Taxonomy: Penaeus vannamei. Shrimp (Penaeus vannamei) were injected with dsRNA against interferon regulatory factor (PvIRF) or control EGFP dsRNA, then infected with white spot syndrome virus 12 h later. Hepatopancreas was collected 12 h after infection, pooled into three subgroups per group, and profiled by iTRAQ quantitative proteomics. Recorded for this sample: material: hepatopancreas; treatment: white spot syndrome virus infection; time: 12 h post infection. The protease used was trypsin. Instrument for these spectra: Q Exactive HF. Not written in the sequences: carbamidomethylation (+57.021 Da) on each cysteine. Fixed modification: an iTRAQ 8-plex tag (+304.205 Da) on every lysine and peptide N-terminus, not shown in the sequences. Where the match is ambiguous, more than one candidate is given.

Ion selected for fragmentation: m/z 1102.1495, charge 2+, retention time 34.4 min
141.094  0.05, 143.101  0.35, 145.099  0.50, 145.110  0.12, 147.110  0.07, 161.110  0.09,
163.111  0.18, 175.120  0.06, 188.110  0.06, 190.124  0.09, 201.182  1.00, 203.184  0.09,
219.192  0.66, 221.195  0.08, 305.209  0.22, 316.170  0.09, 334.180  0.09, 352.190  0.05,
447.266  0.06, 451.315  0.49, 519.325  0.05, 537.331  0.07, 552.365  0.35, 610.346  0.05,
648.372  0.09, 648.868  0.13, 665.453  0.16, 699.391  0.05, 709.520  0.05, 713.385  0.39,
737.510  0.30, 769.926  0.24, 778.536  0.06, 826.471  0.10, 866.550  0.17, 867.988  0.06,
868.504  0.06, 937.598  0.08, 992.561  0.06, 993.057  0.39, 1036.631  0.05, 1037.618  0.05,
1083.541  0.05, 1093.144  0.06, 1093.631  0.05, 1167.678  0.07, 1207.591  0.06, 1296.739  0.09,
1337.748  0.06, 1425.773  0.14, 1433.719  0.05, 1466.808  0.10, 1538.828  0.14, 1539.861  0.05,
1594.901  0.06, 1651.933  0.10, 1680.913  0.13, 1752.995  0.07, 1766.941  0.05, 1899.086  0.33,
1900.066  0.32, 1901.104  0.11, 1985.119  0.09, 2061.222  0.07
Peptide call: KEATEEELLTK
Probability correct: 99%
Monoisotopic mass: 2202.2875 Da
Bond coverage: 9 of 10
Source protein: Crustacean calcium-binding protein 23 (C7M84_003730, A0A3R7QTG8)
Protein's organism: Penaeus vannamei
Order not shown by the fragments: T4-E5
Interpreted peaks:
141.094  0.05 n/a, 143.101  0.35 n/a, 145.099  0.50 n/a, 145.110  0.12 n/a, 147.110  0.07 n/a, 161.110  0.09 n/a,
163.111  0.18 n/a, 175.120  0.06 n/a, 188.110  0.06 n/a, 190.124  0.09 n/a, 201.182  1.00 n/a, 203.184  0.09 n/a,
219.192  0.66 n/a, 221.195  0.08 n/a, 305.209  0.22 n/a, 316.170  0.09 n/a, 334.180  0.09 n/a, 352.190  0.05 n/a,
447.266  0.06 n/a, 451.315  0.49 y1, 519.325  0.05 n/a, 537.331  0.07 n/a, 552.365  0.35 y2, 610.346  0.05 n/a,
648.372  0.09 n/a, 648.868  0.13 b6++, 665.453  0.16 y3, 699.391  0.05 n/a, 709.520  0.05 a1, 713.385  0.39 b7++,
737.510  0.30 b1, 769.926  0.24 b8++, 778.536  0.06 y4, 826.471  0.10 b9++, 866.550  0.17 b2, 867.988  0.06 b10-H2O++,
868.504  0.06 n/a, 937.598  0.08 b3, 992.561  0.06 n/a, 993.057  0.39 n/a, 1036.631  0.05 y6, 1037.618  0.05 n/a,
1083.541  0.05 n/a, 1093.144  0.06 precursor-H2O++, 1093.631  0.05 precursor-NH3++, 1167.678  0.07 b5, 1207.591  0.06 n/a, 1296.739  0.09 b6,
1337.748  0.06 y9, 1425.773  0.14 b7, 1433.719  0.05 n/a, 1466.808  0.10 y10, 1538.828  0.14 b8, 1539.861  0.05 n/a,
1594.901  0.06 n/a, 1651.933  0.10 b9, 1680.913  0.13 n/a, 1752.995  0.07 b10, 1766.941  0.05 n/a, 1899.086  0.33 n/a,
1900.066  0.32 n/a, 1901.104  0.11 n/a, 1985.119  0.09 n/a, 2061.222  0.07 n/a